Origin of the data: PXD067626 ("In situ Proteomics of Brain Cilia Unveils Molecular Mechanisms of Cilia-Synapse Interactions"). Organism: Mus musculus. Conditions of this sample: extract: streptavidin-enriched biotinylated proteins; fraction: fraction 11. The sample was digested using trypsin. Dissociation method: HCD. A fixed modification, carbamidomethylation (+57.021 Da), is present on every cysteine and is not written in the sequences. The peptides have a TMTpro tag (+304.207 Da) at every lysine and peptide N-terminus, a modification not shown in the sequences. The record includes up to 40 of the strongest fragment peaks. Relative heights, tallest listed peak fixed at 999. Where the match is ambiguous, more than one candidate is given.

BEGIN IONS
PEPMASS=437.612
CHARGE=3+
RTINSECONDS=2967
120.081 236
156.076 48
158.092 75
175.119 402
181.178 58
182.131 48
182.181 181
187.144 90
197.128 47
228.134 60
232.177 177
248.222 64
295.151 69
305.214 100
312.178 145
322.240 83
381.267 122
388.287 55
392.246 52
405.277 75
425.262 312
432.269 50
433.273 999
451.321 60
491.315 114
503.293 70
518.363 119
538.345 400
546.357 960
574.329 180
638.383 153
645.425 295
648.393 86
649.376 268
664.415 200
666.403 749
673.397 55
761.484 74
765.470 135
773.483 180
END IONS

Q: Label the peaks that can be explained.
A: 175.12 y1 +R; 312.18 y2 +H; 425.26 y3 +L; 538.35 y4 +I; 666.40 y5 +Q; 765.47 y6 +V; 433.27 b1 +Q; 546.36 b2 +L; 645.43 b3 +V; 773.48 b4 +Q; 158.09 y1-NH3; 295.15 y2-NH3; 649.38 y5-NH3; 405.28 a1; 518.36 a2; 228.13 int. VQ; 305.21 intact tag

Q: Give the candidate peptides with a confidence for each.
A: QLVQILHR, probability 99%